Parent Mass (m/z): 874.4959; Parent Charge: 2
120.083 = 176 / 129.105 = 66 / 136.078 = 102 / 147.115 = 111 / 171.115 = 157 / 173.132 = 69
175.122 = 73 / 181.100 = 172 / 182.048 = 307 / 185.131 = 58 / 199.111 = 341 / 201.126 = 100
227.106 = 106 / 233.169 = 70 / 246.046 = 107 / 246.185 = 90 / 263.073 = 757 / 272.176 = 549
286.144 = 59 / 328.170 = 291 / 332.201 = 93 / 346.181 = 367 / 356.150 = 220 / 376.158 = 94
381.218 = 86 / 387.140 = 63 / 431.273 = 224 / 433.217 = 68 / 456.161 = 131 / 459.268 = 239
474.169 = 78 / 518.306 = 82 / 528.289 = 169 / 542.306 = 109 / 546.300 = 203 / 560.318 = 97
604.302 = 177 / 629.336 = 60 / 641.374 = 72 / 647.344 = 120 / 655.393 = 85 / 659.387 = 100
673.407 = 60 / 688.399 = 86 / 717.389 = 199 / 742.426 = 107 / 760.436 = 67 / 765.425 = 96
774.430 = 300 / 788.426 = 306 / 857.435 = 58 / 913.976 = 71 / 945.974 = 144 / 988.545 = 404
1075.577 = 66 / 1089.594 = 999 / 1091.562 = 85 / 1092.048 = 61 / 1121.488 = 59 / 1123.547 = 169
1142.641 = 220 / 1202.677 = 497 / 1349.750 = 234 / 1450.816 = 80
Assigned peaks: 147.115 y1 +K, 246.185 y2 +V, 604.302 y5 +NDE, 717.389 y6 +I, 788.426 y7 +A, 988.545 y9 +LS, 1089.594 y10 +T, 1202.677 y11 +I, 1349.750 y12 +F, 774.430 y14²⁺ +PT, 201.126 b2 +LS, 546.300 b5 +PTF, 659.387 b6 +I, 760.436 b7 +T, 129.105 y1-H2O, 765.425 y14-H2O²⁺, 381.218 b4-H2O, 528.289 b5-H2O, 641.374 b6-H2O, 742.426 b7-H2O, 173.132 a2, 518.306 a5, 171.115 internal PT-CO, 181.100 internal PT-H2O, 185.131 internal AI, 199.111 internal PT, 286.144 internal SPT, 328.170 internal PTF-H2O, 346.181 internal PTF, 433.217 internal SPTF, 459.268 internal PTFI, 560.318 internal PTFIT, 120.083 imm F
Candidates:
* LSPTFITLSAINDEVK (prob. 90%)
Modifications: none
Chemical formula: C79H130N18O26
Calculated monoisotopic mass: 1746.9404 Da
Explained intensity: 59%
Cleavages seen: 10 of 15
Neutral mass: 1746.977 Da

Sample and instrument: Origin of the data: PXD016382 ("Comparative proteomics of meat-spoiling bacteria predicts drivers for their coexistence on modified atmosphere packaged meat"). The sample: material: bacterial cells; medium: meat simulation medium; time: exponential growth phase. Protease for the digest: trypsin. Data were collected with HCD fragmentation on Q Exactive HF-X.